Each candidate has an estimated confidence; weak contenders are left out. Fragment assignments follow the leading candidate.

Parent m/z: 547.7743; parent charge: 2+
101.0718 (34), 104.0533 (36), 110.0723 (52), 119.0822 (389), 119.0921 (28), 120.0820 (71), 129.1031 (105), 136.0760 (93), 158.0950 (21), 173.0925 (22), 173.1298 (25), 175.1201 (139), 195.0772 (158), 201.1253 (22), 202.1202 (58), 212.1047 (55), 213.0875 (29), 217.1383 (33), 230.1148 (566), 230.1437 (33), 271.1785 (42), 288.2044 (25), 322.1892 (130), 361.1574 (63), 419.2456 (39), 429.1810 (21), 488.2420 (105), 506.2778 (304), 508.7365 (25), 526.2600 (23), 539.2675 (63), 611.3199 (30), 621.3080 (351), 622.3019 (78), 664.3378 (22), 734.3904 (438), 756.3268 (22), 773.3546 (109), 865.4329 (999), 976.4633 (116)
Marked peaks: y1 +R (175.1201) | y2 +I (288.2044) | y3 +M (419.2456) | y4 +S (506.2778) | y5 +D (621.3080) | y6 +L (734.3904) | y7 +M (865.4329) | b2 +TQ (230.1148) | b3 +M (361.1574) | y1-NH3 (158.0950) | y2-NH3 (271.1785) | y8-NH3 (976.4633) | y8-H2O^2 (488.2420) | b2-H2O (212.1047) | b2-NH3 (213.0875) | a2 (202.1202) | immonium Q (101.0718) | immonium M (104.0533)
Match: TQMLDSMIR (prob. 99%)
Modified residues: none | Elemental formula: C44H79N13O15S2 | Theoretical neutral mass: 1093.5260 Da | Intensity explained: 69% | From protein: Pyruvate kinase (DEACI_2592, A0A8S0WZE6) | Precursor neutral mass: 1093.534 Da

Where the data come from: Sample: Acididesulfobacillus acetoxydans. The sample: strain: DSM 29876; material: cells; medium: anoxic basal medium with glycerol and yeast extract; time: mid-exponential phase; treatment: nitrate as electron acceptor (20 mM nitrate). The digesting enzyme was trypsin. Acquired on Orbitrap Exploris 480 with HCD.